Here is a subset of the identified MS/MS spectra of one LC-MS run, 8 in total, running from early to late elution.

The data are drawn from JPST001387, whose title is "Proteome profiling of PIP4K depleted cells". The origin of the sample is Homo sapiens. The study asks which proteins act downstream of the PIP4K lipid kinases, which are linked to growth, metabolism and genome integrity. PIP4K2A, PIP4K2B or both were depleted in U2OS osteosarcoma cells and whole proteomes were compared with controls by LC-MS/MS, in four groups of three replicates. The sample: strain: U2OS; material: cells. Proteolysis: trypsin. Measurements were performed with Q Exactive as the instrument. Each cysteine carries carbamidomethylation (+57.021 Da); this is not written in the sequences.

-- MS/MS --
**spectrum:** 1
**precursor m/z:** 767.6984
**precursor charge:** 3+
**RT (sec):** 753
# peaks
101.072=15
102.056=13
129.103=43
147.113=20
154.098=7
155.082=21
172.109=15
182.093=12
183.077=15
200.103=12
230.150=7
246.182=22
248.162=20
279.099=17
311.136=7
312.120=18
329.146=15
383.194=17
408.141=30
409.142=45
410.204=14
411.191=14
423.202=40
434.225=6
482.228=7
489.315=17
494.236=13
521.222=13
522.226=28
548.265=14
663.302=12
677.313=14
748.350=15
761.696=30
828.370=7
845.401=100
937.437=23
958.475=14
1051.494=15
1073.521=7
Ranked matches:
1. QAEVANQETKEDLPAENGETK (0.99)
Modified residues: none
Chemical formula: C94H153N27O40
Theoretical neutral mass: 2300.0768 Da
Protein match: Non-histone chromosomal protein HMG-14 (HMGN1, P05114)
Taxon: Homo sapiens
Observed mass: 2300.073 Da
Annotated peaks: 147.113 -> y1+, 248.162 -> y2+, 434.225 -> y4+, 548.265 -> y5+, 677.313 -> y6+, 748.350 -> y7+, 845.401 -> y8+, 423.202 -> y8++, 958.475 -> y9+, 1073.521 -> y10+, 937.437 -> y17++, 1051.494 -> y19++, 200.103 -> b2+, 329.146 -> b3+, 129.103 -> y1-H2O+, 230.150 -> y2-H2O+, 828.370 -> y8-NH3+, 182.093 -> b2-H2O+, 183.077 -> b2-NH3+, 311.136 -> b3-H2O+, 312.120 -> b3-NH3+, 410.204 -> b4-H2O+, 411.191 -> b4-NH3+, 482.228 -> b5-NH3+, 663.302 -> b12-H2O++, 101.072 -> a1+, 172.109 -> a2+, 761.696 -> precursor-H2O+++, 102.056 -> Imm-E

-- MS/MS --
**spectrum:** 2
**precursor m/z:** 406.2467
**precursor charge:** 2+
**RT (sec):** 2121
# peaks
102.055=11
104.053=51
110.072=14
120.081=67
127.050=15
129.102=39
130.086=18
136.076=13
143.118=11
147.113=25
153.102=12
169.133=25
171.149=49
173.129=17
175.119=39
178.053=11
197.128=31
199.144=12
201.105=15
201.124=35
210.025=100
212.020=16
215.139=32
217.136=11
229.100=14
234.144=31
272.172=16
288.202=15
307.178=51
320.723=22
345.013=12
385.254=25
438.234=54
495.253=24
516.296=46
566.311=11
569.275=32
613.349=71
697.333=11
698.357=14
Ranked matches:
1. VVPMLPR (0.99)
Modified residues: none
Chemical formula: C37H66N10O8S
Theoretical neutral mass: 810.4786 Da
Protein match: DIS3-like exonuclease 2 (DIS3L2, Q8IYB7)
Taxon: Homo sapiens
Observed mass: 810.479 Da
Annotated peaks: 175.119 -> y1+, 272.172 -> y2+, 385.254 -> y3+, 516.296 -> y4+, 613.349 -> y5+, 307.178 -> y5++, 199.144 -> b2+, 171.149 -> a2+, 104.053 -> Imm-M

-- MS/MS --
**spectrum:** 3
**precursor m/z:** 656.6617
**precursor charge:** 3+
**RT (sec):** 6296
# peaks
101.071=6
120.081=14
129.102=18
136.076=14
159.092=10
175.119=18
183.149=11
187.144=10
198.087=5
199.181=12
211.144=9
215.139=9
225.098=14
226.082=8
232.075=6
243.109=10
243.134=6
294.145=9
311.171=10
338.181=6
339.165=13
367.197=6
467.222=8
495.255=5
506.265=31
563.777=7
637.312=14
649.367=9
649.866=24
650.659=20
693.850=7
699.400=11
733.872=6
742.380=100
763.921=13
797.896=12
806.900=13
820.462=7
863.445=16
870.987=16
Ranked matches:
1. QNLEPLFDSYTSELRR (0.90)
Modified residues: none
Chemical formula: C86H134N24O29
Theoretical neutral mass: 1966.9749 Da
Protein match: Keratin, type II cytoskeletal 75 (KRT75, O95678)
Taxon: Homo sapiens
Observed mass: 1966.963 Da
Annotated peaks: 175.119 -> y1+, 506.265 -> y8++, 563.777 -> y9++, 637.312 -> y10++, 693.850 -> y11++, 742.380 -> y12++, 806.900 -> y13++, 863.445 -> y14++, 243.109 -> b2+, 733.872 -> y12-NH3++, 797.896 -> y13-H2O++, 225.098 -> b2-H2O+, 226.082 -> b2-NH3+, 338.181 -> b3-H2O+, 339.165 -> b3-NH3+, 467.222 -> b4-H2O+, 101.071 -> a1+, 650.659 -> precursor-H2O+++, 183.149 -> internal PL-CO, 211.144 -> internal PL, 215.139 -> internal LE-CO, 243.134 -> internal LE, 120.081 -> Imm-F, 136.076 -> Imm-Y

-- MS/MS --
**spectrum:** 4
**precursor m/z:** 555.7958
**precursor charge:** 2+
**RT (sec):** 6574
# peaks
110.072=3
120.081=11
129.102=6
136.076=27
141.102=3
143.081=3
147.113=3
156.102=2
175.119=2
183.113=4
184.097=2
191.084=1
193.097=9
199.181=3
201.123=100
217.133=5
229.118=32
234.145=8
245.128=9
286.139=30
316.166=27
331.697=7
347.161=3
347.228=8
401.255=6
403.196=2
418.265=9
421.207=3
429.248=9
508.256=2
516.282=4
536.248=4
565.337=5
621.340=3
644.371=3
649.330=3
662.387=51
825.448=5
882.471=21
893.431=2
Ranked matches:
1. DLGYPFALSK (0.99)
Modified residues: none
Chemical formula: C53H79N11O15
Theoretical neutral mass: 1109.5757 Da
Protein match: Kinetochore protein NDC80 homolog (NDC80, O14777)
Taxon: Homo sapiens
Observed mass: 1109.577 Da
Annotated peaks: 147.113 -> y1+, 234.145 -> y2+, 347.228 -> y3+, 418.265 -> y4+, 565.337 -> y5+, 662.387 -> y6+, 331.697 -> y6++, 825.448 -> y7+, 882.471 -> y8+, 229.118 -> b2+, 286.139 -> b3+, 129.102 -> y1-H2O+, 644.371 -> y6-H2O+, 201.123 -> a2+, 217.133 -> internal PF-CO, 245.128 -> internal PF, 316.166 -> internal PFA, 429.248 -> internal PFAL, 516.282 -> internal PFALS, 120.081 -> Imm-F, 136.076 -> Imm-Y

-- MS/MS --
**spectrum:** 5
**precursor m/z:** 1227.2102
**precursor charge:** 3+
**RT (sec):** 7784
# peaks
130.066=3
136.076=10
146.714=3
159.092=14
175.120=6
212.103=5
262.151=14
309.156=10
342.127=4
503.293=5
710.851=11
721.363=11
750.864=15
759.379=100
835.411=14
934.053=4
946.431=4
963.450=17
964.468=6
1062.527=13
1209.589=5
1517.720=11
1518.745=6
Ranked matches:
1. GGYYYYHNLETQEGGWDEPPNFVQNSMQLSR (0.90)
Modified residues: none
Chemical formula: C164H227N43O53S
Theoretical neutral mass: 3678.6110 Da
Protein match: Ras GTPase-activating-like protein IQGAP1 (IQGAP1, P46940)
Taxon: Homo sapiens
Observed mass: 3678.609 Da
Annotated peaks: 175.120 -> y1+, 262.151 -> y2+, 503.293 -> y4+, 721.363 -> y6+, 835.411 -> y7+, 963.450 -> y8+, 1062.527 -> y9+, 1209.589 -> y10+, 710.851 -> y12++, 759.379 -> y13++, 309.156 -> y5-NH3++, 946.431 -> y8-NH3+, 750.864 -> y13-NH3++, 212.103 -> internal PN, 342.127 -> internal DEP, 136.076 -> Imm-Y, 159.092 -> Imm-W

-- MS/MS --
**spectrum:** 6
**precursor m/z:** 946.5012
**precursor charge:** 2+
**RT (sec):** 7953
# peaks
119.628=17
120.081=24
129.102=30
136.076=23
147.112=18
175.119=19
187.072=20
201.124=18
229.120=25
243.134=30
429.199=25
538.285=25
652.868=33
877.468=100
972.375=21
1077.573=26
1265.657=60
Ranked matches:
1. GEIEVVTSSLPELYVEK (0.90)
Modified residues: none
Chemical formula: C85H138N18O30
Theoretical neutral mass: 1890.9826 Da
Protein match: Periodic tryptophan protein 2 homolog (PWP2, Q15269)
Taxon: Homo sapiens
Observed mass: 1890.988 Da
Annotated peaks: 147.112 -> y1+, 538.285 -> y4+, 877.468 -> y7+, 1077.573 -> y9+, 1265.657 -> y11+, 187.072 -> b2+, 429.199 -> b4+, 129.102 -> y1-H2O+, 201.124 -> internal VT, 229.120 -> internal EV, 243.134 -> internal EI, 136.076 -> Imm-Y

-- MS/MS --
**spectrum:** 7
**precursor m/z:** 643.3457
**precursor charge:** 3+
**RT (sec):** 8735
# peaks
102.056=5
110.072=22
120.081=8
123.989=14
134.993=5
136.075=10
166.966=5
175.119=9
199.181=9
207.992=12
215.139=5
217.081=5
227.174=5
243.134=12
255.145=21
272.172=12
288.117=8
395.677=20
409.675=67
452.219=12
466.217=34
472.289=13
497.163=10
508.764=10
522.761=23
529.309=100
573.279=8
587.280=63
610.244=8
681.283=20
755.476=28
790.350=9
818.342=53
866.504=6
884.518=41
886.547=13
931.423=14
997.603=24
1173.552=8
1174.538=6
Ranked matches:
1. DEDHIAHIIELLGSIPR (0.99)
Modified residues: none
Chemical formula: C85H138N24O27
Theoretical neutral mass: 1927.0163 Da
Protein match: SRSF protein kinase 2 (SRPK2, P78362)
Taxon: Homo sapiens
Observed mass: 1927.015 Da
Annotated peaks: 175.119 -> y1+, 272.172 -> y2+, 472.289 -> y4+, 529.309 -> y5+, 755.476 -> y7+, 884.518 -> y8+, 997.603 -> y9+, 497.163 -> b4+, 610.244 -> b5+, 681.283 -> b6+, 818.342 -> b7+, 409.675 -> b7++, 931.423 -> b8+, 466.217 -> b8++, 522.761 -> b9++, 1173.552 -> b10+, 587.280 -> b10++, 255.145 -> y2-NH3+, 866.504 -> y8-H2O+, 217.081 -> a2+, 790.350 -> a7+, 199.181 -> internal II-CO, 215.139 -> internal IE-CO, 227.174 -> internal II, 243.134 -> internal IE, 102.056 -> Imm-E, 110.072 -> Imm-H

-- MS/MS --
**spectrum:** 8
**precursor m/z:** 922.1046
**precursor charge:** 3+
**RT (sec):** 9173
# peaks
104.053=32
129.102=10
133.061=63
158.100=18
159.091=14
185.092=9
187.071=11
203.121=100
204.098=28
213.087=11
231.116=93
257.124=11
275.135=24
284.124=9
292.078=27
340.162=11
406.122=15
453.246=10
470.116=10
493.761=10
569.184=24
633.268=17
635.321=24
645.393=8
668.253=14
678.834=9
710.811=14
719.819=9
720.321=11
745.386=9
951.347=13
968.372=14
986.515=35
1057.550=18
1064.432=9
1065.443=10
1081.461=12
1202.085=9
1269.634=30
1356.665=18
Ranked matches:
1. MVMPSWFDLMGLSPDAPEDEAGIKK (0.90)
Modified residues: none
Chemical formula: C123H190N28O38S3
Theoretical neutral mass: 2763.2958 Da
Protein match: Acyl-protein thioesterase 2 (LYPLA2, O95372)
Taxon: Homo sapiens
Observed mass: 2763.292 Da
Annotated peaks: 645.393 -> y6+, 986.515 -> y9+, 493.761 -> y9++, 1057.550 -> y10+, 1269.634 -> y12+, 635.321 -> y12++, 1356.665 -> y13+, 678.834 -> y13++, 1202.085 -> y22++, 231.116 -> b2+, 129.102 -> y1-H2O+, 203.121 -> a2+, 185.092 -> internal PS, 187.071 -> internal DA, 213.087 -> internal PD, 284.124 -> internal PDA, 633.268 -> internal PSWFD, 104.053 -> Imm-M, 159.091 -> Imm-W